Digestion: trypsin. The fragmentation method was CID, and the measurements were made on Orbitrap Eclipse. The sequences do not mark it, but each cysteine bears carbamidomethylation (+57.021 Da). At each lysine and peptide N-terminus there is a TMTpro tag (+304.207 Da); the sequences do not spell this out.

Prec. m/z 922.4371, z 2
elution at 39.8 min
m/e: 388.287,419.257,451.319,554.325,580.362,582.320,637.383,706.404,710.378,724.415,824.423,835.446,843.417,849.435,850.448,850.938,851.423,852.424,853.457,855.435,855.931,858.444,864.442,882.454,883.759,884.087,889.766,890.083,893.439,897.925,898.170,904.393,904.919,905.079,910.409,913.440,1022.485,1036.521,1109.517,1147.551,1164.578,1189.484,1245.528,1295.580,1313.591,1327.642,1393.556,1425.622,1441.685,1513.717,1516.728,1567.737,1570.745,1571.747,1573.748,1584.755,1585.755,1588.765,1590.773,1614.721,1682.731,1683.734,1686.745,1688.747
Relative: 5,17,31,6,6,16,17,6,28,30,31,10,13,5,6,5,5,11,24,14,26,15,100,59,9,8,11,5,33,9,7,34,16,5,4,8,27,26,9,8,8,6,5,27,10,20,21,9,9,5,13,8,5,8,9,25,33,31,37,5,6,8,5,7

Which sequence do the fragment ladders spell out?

A neutral mass of 1842.860 Da follows from the precursor at m/z 922.4371 with charge 2+.

Reading the y ions from the C-terminus, with water plus a proton (19.018) as the start:
y1 451.319: +432.301 = K(+304.21)
y2 580.362: +129.043 = E
y3 637.383: +57.021 = G
y4 724.415: +87.032 = S
y5 853.457: +129.042 = E
y? 1425.622: +572.165 = a gap that this step does not resolve
Going from the last y ion to the whole peptide (MH+): 418.24 = N with the terminal +304.21

b ladder, read from the N-terminal end, beginning with a proton (1.007):
b1 419.257: +418.250 = N with the terminal +304.21
b2 582.320: +163.063 = Y
b3 710.378: +128.058 = Q
b4 824.423: +114.045 = N
b? 1393.556: +569.133 = a gap that this step does not resolve
Delta (MH+ - H2O - last b): 432.30 = K(+304.21)

Across the two ladders, b 824.423 to the complement of y 853.457: 166.99 = S(+79.97)

Matched peptide: NYQNS(ph)ESGEK. Calculated mass: 1842.865 Da.

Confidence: 99%
What each peak is:
  419.26 b1
  451.32 y1
  554.33 a2
  580.36 y2
  582.32 b2
  637.38 y3
  706.40 y4-H2O
  710.38 b3
  724.42 y4
  824.42 b4
  835.45 y5-H2O
  853.46 y5
  893.44 b5-H3PO4
  913.44 prec-H2O(2+)
  1022.49 b6-H3PO4
  1036.52 y7-H3PO4
  1109.52 b7-H3PO4
  1164.58 y8-H3PO4
  1189.48 b7-H2O
  1245.53 y8-NH3
  1295.58 b9-H3PO4
  1327.64 y9-H3PO4
  1393.56 b9
  1425.62 y9